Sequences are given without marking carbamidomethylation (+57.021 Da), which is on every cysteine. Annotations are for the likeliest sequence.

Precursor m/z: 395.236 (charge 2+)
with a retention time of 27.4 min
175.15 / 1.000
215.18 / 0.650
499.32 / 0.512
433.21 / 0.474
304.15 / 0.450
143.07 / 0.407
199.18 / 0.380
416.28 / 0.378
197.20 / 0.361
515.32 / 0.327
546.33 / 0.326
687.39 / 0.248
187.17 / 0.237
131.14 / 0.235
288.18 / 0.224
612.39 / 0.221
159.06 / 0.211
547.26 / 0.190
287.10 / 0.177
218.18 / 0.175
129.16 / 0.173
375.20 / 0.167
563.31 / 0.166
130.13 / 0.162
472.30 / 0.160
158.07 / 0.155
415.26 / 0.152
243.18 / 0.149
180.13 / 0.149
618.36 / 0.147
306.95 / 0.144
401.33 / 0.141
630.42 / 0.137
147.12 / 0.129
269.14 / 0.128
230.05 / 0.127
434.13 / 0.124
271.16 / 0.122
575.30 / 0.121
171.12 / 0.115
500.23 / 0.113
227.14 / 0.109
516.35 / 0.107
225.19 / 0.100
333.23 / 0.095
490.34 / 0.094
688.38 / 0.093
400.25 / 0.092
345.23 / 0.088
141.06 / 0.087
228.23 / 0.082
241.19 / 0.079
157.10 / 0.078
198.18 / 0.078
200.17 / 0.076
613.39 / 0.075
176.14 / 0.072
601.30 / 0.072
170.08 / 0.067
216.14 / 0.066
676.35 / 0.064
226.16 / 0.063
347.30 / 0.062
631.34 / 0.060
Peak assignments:
- 157.10: y(1)-H2O
- 158.07: y(1)-NH3
- 175.15: y(1)
- 199.18: a(2)
- 227.14: b(2)
- 345.23: y(3)
- 416.28: y(4)
- 563.31: y(5)
- 676.35: y(6)
Suggested sequence: ILM(ox)AAVR (high, 99%)
Modified residues: oxidation on M3; Molecular formula: C34H64N10O9S; Theoretical neutral mass: 788.4578 Da; Matched intensity: 20%; Cleavages seen: 5 of 6; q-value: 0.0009; Species: Mycolicibacterium smegmatis; Order not shown by the fragments: A5-V6

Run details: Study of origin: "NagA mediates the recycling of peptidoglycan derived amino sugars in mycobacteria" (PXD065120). Sample: Mycolicibacterium smegmatis. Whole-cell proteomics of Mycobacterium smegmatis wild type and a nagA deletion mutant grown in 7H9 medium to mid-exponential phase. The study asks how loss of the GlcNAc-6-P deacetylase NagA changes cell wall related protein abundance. Proteins were digested with trypsin. MS used: Orbitrap Fusion. MS2 resolution: low (0.5 m/z tolerance).